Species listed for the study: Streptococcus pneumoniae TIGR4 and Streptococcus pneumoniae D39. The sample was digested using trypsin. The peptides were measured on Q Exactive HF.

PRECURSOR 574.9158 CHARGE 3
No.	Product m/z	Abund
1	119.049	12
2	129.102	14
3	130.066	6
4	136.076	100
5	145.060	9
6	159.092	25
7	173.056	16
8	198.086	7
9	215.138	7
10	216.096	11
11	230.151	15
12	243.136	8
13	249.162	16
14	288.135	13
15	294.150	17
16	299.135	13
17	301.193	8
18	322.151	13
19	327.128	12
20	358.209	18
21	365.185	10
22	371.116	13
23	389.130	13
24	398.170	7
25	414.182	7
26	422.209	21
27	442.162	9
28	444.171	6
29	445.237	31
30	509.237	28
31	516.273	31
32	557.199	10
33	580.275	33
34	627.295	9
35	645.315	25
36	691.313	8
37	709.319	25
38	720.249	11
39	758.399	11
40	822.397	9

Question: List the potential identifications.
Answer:
1. DGDTWYYLEASGAM[+15.9949]K (prob. 99%)

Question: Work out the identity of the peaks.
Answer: Y immonium 136.076, y(6) 580.275, y(5)-CH4SO 445.237, y(5) 509.237, y(7) 709.319, W immonium 159.092, y(4) 422.209, y(4)-CH4SO 358.209, y(2) 294.150, b(2) 173.056, y(2)-CH4SO 230.151, y(1)-H2O 129.102, b(4) 389.130, internal-TW 288.135, b(4)-H2O 371.116, b(6)-H2O 720.249, internal-ASG 216.096, y(8)-CH4SO 758.399, b(5)-H2O 557.199, y(3) 365.185, a(2) 145.060, y(8) 822.397, y(7)-H2O 691.313, internal-LE 243.136, internal-LE-CO 215.138, internal-ASG-H2O 198.086